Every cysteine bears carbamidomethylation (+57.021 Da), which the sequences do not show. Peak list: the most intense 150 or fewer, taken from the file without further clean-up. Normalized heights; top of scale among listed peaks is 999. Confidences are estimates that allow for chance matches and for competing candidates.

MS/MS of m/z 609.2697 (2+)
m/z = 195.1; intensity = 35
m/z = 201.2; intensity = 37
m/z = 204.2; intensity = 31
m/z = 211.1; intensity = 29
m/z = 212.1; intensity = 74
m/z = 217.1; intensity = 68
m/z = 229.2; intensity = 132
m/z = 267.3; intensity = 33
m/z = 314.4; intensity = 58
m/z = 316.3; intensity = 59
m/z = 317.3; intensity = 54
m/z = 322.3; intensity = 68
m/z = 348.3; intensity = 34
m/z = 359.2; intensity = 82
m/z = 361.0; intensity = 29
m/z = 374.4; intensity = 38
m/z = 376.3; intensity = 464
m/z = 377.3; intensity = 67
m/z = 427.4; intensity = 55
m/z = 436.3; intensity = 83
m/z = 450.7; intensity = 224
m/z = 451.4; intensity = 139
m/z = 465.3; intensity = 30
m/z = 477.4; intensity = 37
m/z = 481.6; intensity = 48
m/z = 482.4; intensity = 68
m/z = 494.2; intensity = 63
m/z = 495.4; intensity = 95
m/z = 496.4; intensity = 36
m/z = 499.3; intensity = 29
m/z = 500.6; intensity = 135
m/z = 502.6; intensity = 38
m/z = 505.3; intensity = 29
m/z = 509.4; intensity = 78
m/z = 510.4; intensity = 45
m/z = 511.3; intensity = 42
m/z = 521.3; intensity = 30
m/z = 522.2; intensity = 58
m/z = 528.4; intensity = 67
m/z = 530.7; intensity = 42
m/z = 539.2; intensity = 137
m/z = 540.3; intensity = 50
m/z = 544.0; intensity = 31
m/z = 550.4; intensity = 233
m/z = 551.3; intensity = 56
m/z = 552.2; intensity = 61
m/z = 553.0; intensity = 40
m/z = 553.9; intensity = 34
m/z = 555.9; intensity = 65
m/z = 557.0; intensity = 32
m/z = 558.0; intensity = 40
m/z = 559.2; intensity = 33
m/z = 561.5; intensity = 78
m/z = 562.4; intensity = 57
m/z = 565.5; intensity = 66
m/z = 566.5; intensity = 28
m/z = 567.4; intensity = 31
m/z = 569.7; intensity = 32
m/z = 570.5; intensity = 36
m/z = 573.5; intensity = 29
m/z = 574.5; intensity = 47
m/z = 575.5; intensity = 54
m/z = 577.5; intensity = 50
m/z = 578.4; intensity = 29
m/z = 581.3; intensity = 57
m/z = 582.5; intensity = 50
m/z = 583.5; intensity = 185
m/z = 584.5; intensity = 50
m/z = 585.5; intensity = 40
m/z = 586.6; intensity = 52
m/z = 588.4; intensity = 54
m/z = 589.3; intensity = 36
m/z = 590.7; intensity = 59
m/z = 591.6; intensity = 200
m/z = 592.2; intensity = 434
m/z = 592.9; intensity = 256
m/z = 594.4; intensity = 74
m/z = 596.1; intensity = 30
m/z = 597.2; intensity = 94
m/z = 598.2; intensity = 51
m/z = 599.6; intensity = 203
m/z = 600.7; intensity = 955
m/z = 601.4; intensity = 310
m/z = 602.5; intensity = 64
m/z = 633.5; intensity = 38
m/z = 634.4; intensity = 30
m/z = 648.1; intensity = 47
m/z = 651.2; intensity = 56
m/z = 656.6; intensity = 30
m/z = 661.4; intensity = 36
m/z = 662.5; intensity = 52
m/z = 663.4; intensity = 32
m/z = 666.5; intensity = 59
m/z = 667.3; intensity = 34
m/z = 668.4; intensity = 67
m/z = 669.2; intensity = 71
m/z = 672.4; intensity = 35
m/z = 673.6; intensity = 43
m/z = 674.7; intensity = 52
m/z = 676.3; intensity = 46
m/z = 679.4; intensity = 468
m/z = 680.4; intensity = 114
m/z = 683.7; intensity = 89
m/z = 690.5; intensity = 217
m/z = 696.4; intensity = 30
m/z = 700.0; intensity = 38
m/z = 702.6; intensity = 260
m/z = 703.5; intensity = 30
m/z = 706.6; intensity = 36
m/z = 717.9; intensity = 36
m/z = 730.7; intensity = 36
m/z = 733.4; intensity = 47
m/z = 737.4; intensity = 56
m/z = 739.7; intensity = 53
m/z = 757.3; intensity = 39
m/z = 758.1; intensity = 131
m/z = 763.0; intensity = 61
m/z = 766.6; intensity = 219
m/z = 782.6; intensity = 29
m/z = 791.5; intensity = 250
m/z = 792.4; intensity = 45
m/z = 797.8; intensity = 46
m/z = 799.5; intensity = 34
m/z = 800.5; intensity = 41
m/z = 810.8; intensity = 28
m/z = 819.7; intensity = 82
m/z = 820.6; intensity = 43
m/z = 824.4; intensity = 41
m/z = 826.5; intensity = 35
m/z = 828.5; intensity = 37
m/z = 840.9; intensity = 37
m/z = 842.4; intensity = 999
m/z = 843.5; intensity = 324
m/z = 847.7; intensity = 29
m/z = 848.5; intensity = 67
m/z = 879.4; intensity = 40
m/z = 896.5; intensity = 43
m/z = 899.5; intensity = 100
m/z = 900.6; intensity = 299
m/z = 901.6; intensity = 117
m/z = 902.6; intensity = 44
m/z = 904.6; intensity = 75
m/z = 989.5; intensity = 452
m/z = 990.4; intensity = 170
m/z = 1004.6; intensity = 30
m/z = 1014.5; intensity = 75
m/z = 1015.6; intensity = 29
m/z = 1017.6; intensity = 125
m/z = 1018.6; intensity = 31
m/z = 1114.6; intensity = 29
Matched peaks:
- y2 +FR, 322.3
- y3 +N, 436.3
- y4 +N, 550.4
- y5 +E, 679.4
- y6 +Y, 842.4
- y7 +F, 989.5
- y7++, 495.4
- b2 +NN, 229.2
- b3 +F, 376.3
- b4 +Y, 539.2
- b5 +E, 668.4
- y5-H2O, 661.4
- b2-H2O, 211.1
- b2-NH3, 212.1
- b3-NH3, 359.2
- b4-H2O, 521.3
- b4-NH3, 522.2
- b7-NH3, 879.4
- a2, 201.2
- a3, 348.3
- precursor-H2O++, 600.7
- b3 M+1, 377.3
- b4 M+1, 540.3
- y4 M+1, 551.3
- y5 M+1, 680.4
- y6 M+1, 843.5
- y7 M+1, 990.4
Candidates:
* NNFYENNFR - 99%
Modified residues: none

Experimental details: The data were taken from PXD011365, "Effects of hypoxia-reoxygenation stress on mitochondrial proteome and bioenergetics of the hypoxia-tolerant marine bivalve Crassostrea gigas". The sample originates from Magallana gigas. The sample: material: gill mitochondria; extract: phosphoprotein-enriched mitochondrial proteins. Digestion of the proteins employed trypsin. Fragments were measured at unit resolution, so match them within 0.5 m/z.